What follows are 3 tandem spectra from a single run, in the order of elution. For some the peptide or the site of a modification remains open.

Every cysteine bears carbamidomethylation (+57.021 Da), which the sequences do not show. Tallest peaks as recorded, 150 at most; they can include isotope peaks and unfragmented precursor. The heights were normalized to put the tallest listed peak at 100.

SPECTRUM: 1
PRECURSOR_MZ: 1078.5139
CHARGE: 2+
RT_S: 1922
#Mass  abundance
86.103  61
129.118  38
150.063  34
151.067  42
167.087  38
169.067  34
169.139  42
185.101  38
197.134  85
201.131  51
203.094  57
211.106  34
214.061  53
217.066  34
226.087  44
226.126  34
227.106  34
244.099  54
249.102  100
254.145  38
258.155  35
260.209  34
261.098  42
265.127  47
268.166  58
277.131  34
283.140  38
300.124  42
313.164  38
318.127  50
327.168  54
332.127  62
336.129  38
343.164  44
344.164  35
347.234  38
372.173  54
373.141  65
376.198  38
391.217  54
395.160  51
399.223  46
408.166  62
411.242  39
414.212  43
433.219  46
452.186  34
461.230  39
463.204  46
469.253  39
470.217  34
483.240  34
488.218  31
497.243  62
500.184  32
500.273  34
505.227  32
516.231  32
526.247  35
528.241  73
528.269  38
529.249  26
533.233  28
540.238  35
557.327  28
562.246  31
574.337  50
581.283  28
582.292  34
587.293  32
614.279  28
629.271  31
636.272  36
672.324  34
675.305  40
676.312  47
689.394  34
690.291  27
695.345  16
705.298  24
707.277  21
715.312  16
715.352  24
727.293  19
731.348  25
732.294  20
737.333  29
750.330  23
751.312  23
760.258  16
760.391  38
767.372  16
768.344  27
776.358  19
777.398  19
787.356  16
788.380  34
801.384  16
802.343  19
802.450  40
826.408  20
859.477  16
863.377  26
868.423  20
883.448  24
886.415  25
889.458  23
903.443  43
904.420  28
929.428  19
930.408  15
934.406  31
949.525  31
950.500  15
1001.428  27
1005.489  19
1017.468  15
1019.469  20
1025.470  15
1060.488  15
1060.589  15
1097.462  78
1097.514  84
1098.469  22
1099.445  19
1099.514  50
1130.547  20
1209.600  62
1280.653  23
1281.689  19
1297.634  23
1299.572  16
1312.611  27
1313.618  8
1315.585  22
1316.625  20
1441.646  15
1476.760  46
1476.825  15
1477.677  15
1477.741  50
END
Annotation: 347.234 (y3 +SIK), 574.337 (y5 +NL), 689.394 (y6 +D), 802.450 (y7 +L), 949.525 (y8 +F), 1209.600 (y10 +ME), 1280.653 (y11 +A), 1476.760 (y13 +PV), 336.129 (b3 +TM(ox)S), 557.327 (y5-NH3), 672.324 (y6-NH3), 1060.589 (y9-H2O), 1019.469 (y19-NH3 2+), 883.448 (b10-CH4SO), 929.428 (b10-H2O), 1060.488 (b11-H2O), 1477.741 (y13 isotope)
Matches: {"TM(ox)SSGVTPVAMEFLDNLSIK": "fairly confident"}
Share of listed intensity explained: 12%
Bond coverage: 9 of 19
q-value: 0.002

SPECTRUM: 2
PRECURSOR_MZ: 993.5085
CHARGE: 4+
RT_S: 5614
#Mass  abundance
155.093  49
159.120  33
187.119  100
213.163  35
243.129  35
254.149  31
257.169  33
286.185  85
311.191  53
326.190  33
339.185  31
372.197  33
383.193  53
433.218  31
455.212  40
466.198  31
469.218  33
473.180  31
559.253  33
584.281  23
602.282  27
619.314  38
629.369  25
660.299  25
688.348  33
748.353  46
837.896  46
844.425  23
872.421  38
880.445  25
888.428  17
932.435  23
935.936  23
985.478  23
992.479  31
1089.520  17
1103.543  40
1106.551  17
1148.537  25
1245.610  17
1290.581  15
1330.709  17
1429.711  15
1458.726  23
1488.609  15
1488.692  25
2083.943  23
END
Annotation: 619.314 (y5), 748.353 (y6 +E), 1103.543 (y9 +IEI), 1330.709 (y12 +AGV), 1458.726 (y13 +Q), 286.185 (b3 +SVV), 257.169 (y2-H2O), 372.197 (y3-NH3), 602.282 (y5-NH3), 844.425 (y7-NH3), 159.120 (a2), 254.149 (internal-PGV), 383.193 (internal-PGVE), 433.218 (internal-EFGV)
Matches: {"SVVLPGVEGEFGVLYGHSNMITLLQAGVIEIETENQK": "tentative"}

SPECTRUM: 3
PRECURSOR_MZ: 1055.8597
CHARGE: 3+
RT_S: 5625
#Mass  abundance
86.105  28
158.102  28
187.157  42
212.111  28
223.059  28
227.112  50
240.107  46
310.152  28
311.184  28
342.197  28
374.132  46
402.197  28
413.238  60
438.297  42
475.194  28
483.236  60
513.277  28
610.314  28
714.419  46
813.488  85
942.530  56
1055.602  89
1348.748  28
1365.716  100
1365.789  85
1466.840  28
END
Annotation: 714.419 (y6), 813.488 (y7 +V), 942.530 (y8 +E), 1365.789 (y12), 513.277 (y4-NH3), 1348.748 (y12-NH3), 342.197 (internal-LLD), 374.132 (internal-PEM(ox)), 413.238 (internal-LLDA)
Matches: {"EQLLDAIWEEPEM(ox)VTPNVIEVAINQIR": "tentative"}

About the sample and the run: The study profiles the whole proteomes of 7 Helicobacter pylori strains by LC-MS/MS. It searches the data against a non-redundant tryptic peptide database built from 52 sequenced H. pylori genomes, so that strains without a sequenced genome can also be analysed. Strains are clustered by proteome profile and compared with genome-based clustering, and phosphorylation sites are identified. Conditions of this sample: organism: Helicobacter pylori. Cleavage enzyme: trypsin.